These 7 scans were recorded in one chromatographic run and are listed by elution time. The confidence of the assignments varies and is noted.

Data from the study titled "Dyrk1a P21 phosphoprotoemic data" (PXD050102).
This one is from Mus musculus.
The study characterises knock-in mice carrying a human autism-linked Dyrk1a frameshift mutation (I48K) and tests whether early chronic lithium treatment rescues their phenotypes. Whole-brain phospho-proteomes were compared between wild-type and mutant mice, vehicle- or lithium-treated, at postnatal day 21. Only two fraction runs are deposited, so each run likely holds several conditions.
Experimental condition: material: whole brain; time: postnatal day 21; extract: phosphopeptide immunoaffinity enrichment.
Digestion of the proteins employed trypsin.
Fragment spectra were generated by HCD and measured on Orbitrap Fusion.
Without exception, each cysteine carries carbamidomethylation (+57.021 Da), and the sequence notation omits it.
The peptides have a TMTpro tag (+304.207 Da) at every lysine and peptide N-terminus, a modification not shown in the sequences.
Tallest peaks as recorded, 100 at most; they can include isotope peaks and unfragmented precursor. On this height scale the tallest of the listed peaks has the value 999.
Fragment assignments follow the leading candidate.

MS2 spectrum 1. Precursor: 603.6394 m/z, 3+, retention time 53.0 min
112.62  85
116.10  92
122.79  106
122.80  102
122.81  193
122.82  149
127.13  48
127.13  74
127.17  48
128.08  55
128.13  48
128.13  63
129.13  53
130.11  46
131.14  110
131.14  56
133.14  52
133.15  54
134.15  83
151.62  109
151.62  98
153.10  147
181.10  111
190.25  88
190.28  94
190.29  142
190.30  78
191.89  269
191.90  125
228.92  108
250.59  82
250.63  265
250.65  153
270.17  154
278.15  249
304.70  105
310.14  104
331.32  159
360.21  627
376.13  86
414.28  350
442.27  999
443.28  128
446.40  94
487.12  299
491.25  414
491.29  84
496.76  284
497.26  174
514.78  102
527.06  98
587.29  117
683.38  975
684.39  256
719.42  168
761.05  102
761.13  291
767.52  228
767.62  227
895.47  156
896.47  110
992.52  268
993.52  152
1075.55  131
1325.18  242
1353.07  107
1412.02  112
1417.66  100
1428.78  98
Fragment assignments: 683.38 (y7), 895.47 (y9), 992.52 (y10), 496.76 (y10++), 442.27 (b1), 270.17 (b2++), 1075.55 (y11-H3PO4), 719.42 (b4-H3PO4), 360.21 (b4-H3PO4++), 514.78 (b7-H3PO4++), 414.28 (a1), 310.14 (internal PPD), 376.13 (internal PPT(+79.97)), 127.13 (tag reporter), 127.13 (tag reporter), 128.13 (tag reporter), 128.13 (tag reporter), 129.13 (tag reporter), 131.14 (tag reporter), 131.14 (tag reporter), 133.14 (tag reporter), 133.15 (tag reporter), 134.15 (tag reporter), 443.28 (b1 13C), 497.26 (y10++ 13C), 684.39 (y7 13C), 896.47 (y9 13C), 993.52 (y10 13C)
Peptide call: HPPT(+79.97)PPDPSGGLPR
Estimated confidence: probable, 90%
Calculated mass: 1807.8943 Da | Precursor error: +1.1 ppm | Share of listed intensity explained: 50%

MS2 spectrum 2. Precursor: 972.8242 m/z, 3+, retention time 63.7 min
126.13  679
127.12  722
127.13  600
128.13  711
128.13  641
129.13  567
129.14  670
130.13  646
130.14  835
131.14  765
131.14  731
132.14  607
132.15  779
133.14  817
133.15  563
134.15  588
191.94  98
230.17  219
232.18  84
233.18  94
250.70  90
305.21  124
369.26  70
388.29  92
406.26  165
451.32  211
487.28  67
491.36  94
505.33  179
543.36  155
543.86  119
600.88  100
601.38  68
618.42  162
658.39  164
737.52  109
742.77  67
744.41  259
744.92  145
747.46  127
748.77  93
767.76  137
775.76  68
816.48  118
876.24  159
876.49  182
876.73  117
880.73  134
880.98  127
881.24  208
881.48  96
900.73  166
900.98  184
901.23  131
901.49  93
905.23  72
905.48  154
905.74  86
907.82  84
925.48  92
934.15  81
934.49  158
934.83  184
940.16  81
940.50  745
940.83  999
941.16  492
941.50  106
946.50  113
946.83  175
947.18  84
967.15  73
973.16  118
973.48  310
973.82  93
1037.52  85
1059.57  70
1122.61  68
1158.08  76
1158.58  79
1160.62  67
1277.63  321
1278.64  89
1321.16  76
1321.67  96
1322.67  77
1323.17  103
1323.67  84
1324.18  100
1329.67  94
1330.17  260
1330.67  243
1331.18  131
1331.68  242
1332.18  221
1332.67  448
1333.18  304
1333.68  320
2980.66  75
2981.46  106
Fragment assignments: 451.32 (y1), 543.36 (y4++), 600.88 (y5++), 406.26 (b1), 505.33 (b2), 618.42 (b3), 747.46 (b4), 816.48 (b5-H3PO4), 1059.57 (b8-H3PO4), 1160.62 (b9-H3PO4), 1332.67 (b11-H3PO4), 940.16 (precursor-H3PO4+++), 967.15 (precursor-NH3+++), 305.21 (whole tag), 126.13 (tag reporter), 127.12 (tag reporter), 127.13 (tag reporter), 128.13 (tag reporter), 128.13 (tag reporter), 129.13 (tag reporter), 129.14 (tag reporter), 130.13 (tag reporter), 130.14 (tag reporter), 131.14 (tag reporter), 131.14 (tag reporter), 132.14 (tag reporter), 132.15 (tag reporter), 133.14 (tag reporter), 133.15 (tag reporter), 134.15 (tag reporter), 543.86 (y4++ 13C), 601.38 (y5++ 13C), 1333.68 (b11-H3PO4 13C)
Peptide call: TVLES(+79.97)GGETGDGDNDTTKK
Estimated confidence: probable, 95%
Calculated mass: 2915.4583 Da | Precursor error: -2.6 ppm | Share of listed intensity explained: 56%

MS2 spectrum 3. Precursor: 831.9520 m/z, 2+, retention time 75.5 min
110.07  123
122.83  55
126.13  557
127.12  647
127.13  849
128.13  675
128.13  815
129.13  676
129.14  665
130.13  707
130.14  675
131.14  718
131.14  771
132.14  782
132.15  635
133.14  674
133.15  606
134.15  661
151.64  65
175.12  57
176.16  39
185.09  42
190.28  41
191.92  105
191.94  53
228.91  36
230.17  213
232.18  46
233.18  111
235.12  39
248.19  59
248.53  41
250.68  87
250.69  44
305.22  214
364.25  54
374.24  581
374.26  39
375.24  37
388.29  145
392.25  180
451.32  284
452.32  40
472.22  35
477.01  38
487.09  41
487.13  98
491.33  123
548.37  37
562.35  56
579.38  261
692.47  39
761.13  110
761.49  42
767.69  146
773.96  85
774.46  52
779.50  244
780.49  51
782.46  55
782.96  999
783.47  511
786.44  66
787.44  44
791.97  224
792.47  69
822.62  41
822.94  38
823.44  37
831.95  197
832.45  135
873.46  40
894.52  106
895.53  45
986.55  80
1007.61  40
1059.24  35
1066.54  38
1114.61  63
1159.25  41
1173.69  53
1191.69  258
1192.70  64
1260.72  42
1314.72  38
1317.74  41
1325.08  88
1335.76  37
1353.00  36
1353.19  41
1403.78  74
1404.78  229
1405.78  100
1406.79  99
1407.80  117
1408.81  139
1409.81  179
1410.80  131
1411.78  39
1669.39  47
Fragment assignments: 451.32 (y1), 579.38 (y2), 692.47 (y3), 779.50 (y4), 894.52 (y5), 1007.61 (y6), 1191.69 (y8), 472.22 (b1), 562.35 (y2-NH3), 761.49 (y4-H2O), 1173.69 (y8-H2O), 786.44 (b5-H3PO4), 873.46 (b6-H3PO4), 986.55 (b7-H3PO4), 1114.61 (b8-H3PO4), 782.96 (precursor-H3PO4++), 822.94 (precursor-H2O++), 831.95 (precursor++), 305.22 (whole tag), 126.13 (tag reporter), 127.12 (tag reporter), 127.13 (tag reporter), 128.13 (tag reporter), 128.13 (tag reporter), 129.13 (tag reporter), 129.14 (tag reporter), 130.13 (tag reporter), 130.14 (tag reporter), 131.14 (tag reporter), 131.14 (tag reporter), 132.14 (tag reporter), 132.15 (tag reporter), 133.14 (tag reporter), 133.15 (tag reporter), 134.15 (tag reporter), 452.32 (y1 13C), 780.49 (y4 13C), 783.47 (precursor-H3PO4++ 13C), 787.44 (b5-H3PO4 13C), 823.44 (precursor-H2O++ 13C), 832.45 (precursor++ 13C), 895.53 (y5 13C), 1192.70 (y8 13C)
Peptide call: S(+79.97)PSIDSIQK
Estimated confidence: secure, 98%
Calculated mass: 1661.8886 Da | Precursor error: +0.5 ppm | Share of listed intensity explained: 75%

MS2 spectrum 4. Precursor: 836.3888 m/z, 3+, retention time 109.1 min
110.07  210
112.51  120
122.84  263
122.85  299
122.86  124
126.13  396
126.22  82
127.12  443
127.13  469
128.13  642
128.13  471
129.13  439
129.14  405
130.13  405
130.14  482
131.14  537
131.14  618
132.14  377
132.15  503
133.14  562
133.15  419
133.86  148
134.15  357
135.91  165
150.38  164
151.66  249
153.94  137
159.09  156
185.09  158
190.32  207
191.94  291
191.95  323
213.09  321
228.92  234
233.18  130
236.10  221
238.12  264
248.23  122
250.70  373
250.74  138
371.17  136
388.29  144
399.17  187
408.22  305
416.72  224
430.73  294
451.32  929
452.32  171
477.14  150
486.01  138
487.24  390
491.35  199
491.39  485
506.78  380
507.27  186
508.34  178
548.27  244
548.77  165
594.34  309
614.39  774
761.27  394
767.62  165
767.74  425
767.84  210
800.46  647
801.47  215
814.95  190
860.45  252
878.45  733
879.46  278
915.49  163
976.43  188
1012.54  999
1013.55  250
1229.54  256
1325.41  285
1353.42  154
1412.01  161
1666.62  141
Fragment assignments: 451.32 (y1), 614.39 (y2), 800.46 (y3), 915.49 (y4), 1012.54 (y5), 506.78 (y5++), 594.34 (b3), 976.43 (b6), 878.45 (b6-H3PO4), 1229.54 (b9-H3PO4), 399.17 (internal PDW), 159.09 (imm. W), 126.13 (tag reporter), 127.12 (tag reporter), 127.13 (tag reporter), 128.13 (tag reporter), 128.13 (tag reporter), 129.13 (tag reporter), 129.14 (tag reporter), 130.13 (tag reporter), 130.14 (tag reporter), 131.14 (tag reporter), 131.14 (tag reporter), 132.14 (tag reporter), 132.15 (tag reporter), 133.14 (tag reporter), 133.15 (tag reporter), 134.15 (tag reporter), 452.32 (y1 13C), 507.27 (y5++ 13C), 801.47 (y3 13C), 879.46 (b6-H3PO4 13C), 1013.55 (y5 13C)
Peptide call: TTSTS(+79.97)NPSS(+79.97)PAPDWYK
Estimated confidence: outside chance, 30%
Other contenders: TTST(+79.97)SNPSS(+79.97)PAPDWYK (outside chance, 30%); TTST(+79.97)SNPS(+79.97)SPAPDWYK (outside chance, 15%); TTSTS(+79.97)NPS(+79.97)SPAPDWYK (outside chance, 15%)
These differ only in where the modification sits.

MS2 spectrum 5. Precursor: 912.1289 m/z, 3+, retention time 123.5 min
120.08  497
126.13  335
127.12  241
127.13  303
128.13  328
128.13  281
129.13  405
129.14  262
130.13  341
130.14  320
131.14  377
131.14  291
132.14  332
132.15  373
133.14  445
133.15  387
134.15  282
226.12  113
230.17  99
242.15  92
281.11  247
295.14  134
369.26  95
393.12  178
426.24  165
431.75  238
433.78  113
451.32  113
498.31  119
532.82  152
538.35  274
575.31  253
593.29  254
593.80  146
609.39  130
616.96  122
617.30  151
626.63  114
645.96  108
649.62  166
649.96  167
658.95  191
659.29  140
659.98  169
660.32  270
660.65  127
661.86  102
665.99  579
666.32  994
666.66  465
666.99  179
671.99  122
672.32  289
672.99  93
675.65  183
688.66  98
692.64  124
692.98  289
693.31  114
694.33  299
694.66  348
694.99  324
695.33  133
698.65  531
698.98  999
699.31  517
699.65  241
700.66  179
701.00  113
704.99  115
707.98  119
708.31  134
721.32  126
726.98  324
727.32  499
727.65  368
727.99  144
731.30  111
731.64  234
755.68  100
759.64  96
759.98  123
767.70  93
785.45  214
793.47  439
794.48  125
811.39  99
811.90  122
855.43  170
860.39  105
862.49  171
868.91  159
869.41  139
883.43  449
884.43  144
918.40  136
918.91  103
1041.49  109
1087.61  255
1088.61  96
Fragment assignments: 451.32 (y1), 538.35 (y2), 609.39 (y3), 793.47 (y5), 593.29 (y8++), 883.43 (b5), 862.49 (y6-H3PO4), 431.75 (y6-H3PO4++), 1087.61 (y8-H3PO4), 575.31 (b3-H3PO4), 785.45 (b5-H3PO4), 855.43 (a5), 126.13 (tag reporter), 127.12 (tag reporter), 127.13 (tag reporter), 128.13 (tag reporter), 128.13 (tag reporter), 129.13 (tag reporter), 129.14 (tag reporter), 130.13 (tag reporter), 130.14 (tag reporter), 131.14 (tag reporter), 131.14 (tag reporter), 132.14 (tag reporter), 132.15 (tag reporter), 133.14 (tag reporter), 133.15 (tag reporter), 134.15 (tag reporter), 593.80 (y8++ 13C), 794.48 (y5 13C), 884.43 (b5 13C), 1088.61 (y8-H3PO4 13C)
Peptide call: SNS(+79.97)PLPSIQLQPQS(+79.97)PSASK
Estimated confidence: secure, 98%
Calculated mass: 2733.3637 Da | Precursor error: +0.4 ppm | Share of listed intensity explained: 38%

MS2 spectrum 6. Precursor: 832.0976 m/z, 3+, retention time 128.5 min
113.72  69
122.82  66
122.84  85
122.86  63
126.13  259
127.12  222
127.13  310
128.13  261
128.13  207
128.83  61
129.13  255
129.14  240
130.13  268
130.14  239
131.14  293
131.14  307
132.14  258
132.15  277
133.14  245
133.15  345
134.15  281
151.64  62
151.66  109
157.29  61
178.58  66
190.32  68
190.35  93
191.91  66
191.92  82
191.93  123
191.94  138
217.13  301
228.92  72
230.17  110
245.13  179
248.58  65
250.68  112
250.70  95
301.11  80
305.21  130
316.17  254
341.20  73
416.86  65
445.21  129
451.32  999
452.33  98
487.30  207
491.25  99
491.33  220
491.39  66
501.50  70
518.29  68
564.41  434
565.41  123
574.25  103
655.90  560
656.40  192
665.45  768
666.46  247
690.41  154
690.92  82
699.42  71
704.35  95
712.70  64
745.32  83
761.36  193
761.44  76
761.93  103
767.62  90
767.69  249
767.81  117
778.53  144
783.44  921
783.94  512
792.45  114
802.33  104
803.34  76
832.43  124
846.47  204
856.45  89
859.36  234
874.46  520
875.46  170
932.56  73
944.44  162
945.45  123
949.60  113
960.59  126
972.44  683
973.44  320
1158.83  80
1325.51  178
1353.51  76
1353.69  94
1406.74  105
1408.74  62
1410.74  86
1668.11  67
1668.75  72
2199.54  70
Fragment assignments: 451.32 (y1), 564.41 (y2), 665.45 (y3), 778.53 (y4), 949.60 (y6), 761.93 (y11++), 802.33 (b5), 859.36 (b6), 972.44 (b7), 518.29 (b3-H3PO4), 704.35 (b5-H3PO4), 874.46 (b7-H3PO4), 944.44 (a7), 301.11 (internal EGN), 316.17 (internal PFA), 445.21 (internal PFAE), 574.25 (internal PFAEE), 305.21 (whole tag), 126.13 (tag reporter), 127.12 (tag reporter), 127.13 (tag reporter), 128.13 (tag reporter), 128.13 (tag reporter), 129.13 (tag reporter), 129.14 (tag reporter), 130.13 (tag reporter), 130.14 (tag reporter), 131.14 (tag reporter), 131.14 (tag reporter), 132.14 (tag reporter), 132.15 (tag reporter), 133.14 (tag reporter), 133.15 (tag reporter), 134.15 (tag reporter), 452.33 (y1 13C), 565.41 (y2 13C), 666.46 (y3 13C), 803.34 (b5 13C), 875.46 (b7-H3PO4 13C), 945.45 (a7 13C), 973.44 (b7 13C)
Peptide call: GSS(+79.97)GEGLPFAEEGNLTIK
Estimated confidence: uncertain, 60%
Other contenders: GS(+79.97)SGEGLPFAEEGNLTIK (uncertain, 40%)
These differ only in where the modification sits.

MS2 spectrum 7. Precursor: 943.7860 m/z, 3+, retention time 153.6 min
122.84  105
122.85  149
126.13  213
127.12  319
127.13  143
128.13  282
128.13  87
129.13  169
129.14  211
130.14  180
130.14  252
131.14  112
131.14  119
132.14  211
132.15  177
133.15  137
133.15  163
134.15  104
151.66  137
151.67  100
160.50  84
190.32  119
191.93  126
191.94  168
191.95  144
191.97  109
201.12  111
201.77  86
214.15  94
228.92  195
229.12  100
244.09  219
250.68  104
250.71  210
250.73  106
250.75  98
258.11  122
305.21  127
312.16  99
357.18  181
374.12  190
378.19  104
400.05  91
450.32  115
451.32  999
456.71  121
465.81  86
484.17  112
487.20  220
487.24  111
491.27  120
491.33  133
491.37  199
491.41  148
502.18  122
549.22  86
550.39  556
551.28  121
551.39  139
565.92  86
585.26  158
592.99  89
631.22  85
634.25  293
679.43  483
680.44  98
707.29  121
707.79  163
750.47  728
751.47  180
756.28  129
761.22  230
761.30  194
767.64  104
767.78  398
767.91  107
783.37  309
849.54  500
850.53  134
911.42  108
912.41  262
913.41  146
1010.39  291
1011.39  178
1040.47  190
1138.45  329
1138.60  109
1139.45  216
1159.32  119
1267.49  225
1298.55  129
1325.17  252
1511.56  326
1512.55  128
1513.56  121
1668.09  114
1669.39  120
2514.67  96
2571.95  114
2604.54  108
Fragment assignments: 451.32 (y1), 550.39 (y2), 679.43 (y3), 750.47 (y4), 849.54 (y5), 551.28 (b2), 1010.39 (b5), 1138.45 (b6), 1267.49 (b7), 1511.56 (b9), 783.37 (b4-H3PO4), 912.41 (b5-H3PO4), 1040.47 (b6-H3PO4), 1298.55 (b8-H3PO4), 357.18 (internal IDQ), 374.12 (internal EED), 502.18 (internal QEED), 305.21 (whole tag), 126.13 (tag reporter), 127.12 (tag reporter), 127.13 (tag reporter), 128.13 (tag reporter), 128.13 (tag reporter), 129.13 (tag reporter), 129.14 (tag reporter), 130.14 (tag reporter), 130.14 (tag reporter), 131.14 (tag reporter), 131.14 (tag reporter), 132.14 (tag reporter), 132.15 (tag reporter), 133.15 (tag reporter), 133.15 (tag reporter), 134.15 (tag reporter), 551.39 (y2 13C), 680.44 (y3 13C), 751.47 (y4 13C), 913.41 (b5-H3PO4 13C), 1011.39 (b5 13C), 1139.45 (b6 13C), 1512.55 (b9 13C), 1513.56 (b9 13C2)
Peptide call: MDS(+79.97)YEQEEDIDQIVAEVK
Estimated confidence: secure, 99%
Calculated mass: 2828.3324 Da | Precursor error: +1.3 ppm | Share of listed intensity explained: 56%